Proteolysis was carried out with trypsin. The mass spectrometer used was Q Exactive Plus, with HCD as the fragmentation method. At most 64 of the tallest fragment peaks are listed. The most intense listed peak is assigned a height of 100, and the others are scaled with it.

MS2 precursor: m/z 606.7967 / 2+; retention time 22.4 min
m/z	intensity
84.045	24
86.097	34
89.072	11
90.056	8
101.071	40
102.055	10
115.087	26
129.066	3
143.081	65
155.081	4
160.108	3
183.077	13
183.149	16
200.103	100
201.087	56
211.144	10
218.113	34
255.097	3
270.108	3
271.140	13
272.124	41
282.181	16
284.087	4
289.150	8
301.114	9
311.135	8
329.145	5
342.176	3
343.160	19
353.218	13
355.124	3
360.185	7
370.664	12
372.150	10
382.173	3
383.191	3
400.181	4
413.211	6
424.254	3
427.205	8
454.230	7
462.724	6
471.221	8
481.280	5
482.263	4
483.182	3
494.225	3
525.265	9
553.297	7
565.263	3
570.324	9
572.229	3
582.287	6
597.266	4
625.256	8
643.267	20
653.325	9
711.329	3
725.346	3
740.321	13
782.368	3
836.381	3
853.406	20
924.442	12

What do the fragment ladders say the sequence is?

The precursor has m/z 606.7967 and charge 2+, which gives a neutral mass of 1211.579 Da.

For the y series, read from the C-terminus and start from water plus a proton (19.018):
y1 90.056: +71.038 = A
y2 218.113: +128.057 = Q
y3 289.150: +71.037 = A
y4 360.185: +71.035 = A
y6 570.324: +210.139 = a gap that fits L/I + P (order open)
Mass difference, last y ion to MH+: 642.26 = an unresolved gap

b ladder as read from the N-terminus, with a proton (1.007) as the base:
b2 143.081: +142.074 = maybe A + A
b3 272.124: +129.043 = E
b4 343.160: +71.036 = A
b5 471.221: +128.061 = Q
b7 643.267: +172.046 = a gap that fits D + G (order open)
b8 740.321: +97.054 = P
b9 853.406: +113.085 = L/I
b10 924.442: +71.036 = A
From the last b ion up to MH+ less water: 270.13 = a gap that fits N + R (order open)

Together the steps give <gap 142.074>EAQ<gap 172.046>PLAAQA, with each open stretch written as its mass. L is written for L/I.

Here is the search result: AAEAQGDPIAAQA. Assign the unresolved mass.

142.074: AA, 142.074 by calculation
172.046: GD, 172.048 by calculation
Total: 1211.578 Da calculated, 1211.579 Da from the precursor.

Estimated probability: 99%
Peak identities: [(200.103, "y2-H2O"), (143.081, "b2"), (201.087, "y2-NH3"), (272.124, "b3"), (101.071, "Q immonium"), (86.097, "L/I immonium"), (218.113, "y2"), (115.087, "a2"), (84.045, "E-H2O immonium"), (853.406, "b9"), (643.267, "b7"), (343.160, "b4"), (183.149, "PI-CO internal"), (282.181, "PIA internal"), (740.321, "b8"), (353.218, "PIAA internal"), (271.140, "y3-H2O"), (924.442, "b10"), (102.055, "E immonium"), (372.150, "AQGD internal"), (211.144, "PI internal"), (301.114, "QGD internal"), (570.324, "y6"), (625.256, "b7-H2O"), (90.056, "y1"), (289.150, "y3"), (311.135, "EAQ-H2O internal"), (471.221, "b5"), (553.297, "y6-NH3"), (360.185, "y4"), (481.280, "PIAAQ internal"), (329.145, "EAQ internal"), (400.181, "AEAQ internal"), (342.176, "y4-H2O"), (836.381, "b9-NH3"), (270.108, "GDP internal"), (383.191, "GDPI internal"), (725.346, "y8-NH3")]